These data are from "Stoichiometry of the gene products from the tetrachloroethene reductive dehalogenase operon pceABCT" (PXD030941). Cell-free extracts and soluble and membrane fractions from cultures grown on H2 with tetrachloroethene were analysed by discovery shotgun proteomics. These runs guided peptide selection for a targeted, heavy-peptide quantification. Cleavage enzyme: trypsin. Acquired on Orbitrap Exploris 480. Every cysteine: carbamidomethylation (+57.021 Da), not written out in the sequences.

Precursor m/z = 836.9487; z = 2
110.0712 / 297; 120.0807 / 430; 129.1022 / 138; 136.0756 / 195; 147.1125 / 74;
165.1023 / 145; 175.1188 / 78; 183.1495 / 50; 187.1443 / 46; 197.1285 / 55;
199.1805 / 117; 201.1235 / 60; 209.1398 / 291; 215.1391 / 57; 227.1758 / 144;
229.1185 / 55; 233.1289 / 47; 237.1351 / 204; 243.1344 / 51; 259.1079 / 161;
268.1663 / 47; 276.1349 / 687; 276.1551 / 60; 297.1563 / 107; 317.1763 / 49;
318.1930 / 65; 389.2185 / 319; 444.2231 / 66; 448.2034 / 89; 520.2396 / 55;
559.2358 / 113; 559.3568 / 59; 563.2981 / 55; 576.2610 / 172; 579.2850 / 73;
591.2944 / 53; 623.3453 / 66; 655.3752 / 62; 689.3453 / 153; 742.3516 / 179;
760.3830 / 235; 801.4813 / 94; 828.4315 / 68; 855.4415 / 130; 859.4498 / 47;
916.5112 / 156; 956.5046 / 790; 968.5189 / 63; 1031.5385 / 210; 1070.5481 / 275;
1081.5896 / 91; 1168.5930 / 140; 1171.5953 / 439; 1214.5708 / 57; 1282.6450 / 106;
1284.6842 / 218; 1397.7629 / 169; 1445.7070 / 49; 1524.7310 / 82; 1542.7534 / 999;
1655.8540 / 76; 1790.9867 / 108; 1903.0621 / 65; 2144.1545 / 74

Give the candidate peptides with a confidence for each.
FQLLTNPVAIQGDEK [very strong, 99%]

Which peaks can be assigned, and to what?
imm. F (120.0807) | y1-H2O (129.1022) | y1 (147.1125) | internal LT-CO (187.1443) | internal PV (197.1285) | internal LL-CO (199.1805) | internal LT (215.1391) | internal LL (227.1758) | b2-NH3 (259.1079) | internal PVA (268.1663) | b2 (276.1349) | y2 (276.1551) | b3 (389.2185) | y4 (448.2034) | y5-NH3 (559.2358) | y5 (576.2610) | y6 (689.3453) | y7 (760.3830) | parent-NH3++ (828.4315) | y8 (859.4498) | y9 (956.5046) | y10 (1070.5481) | y11 (1171.5953) | y12 (1284.6842)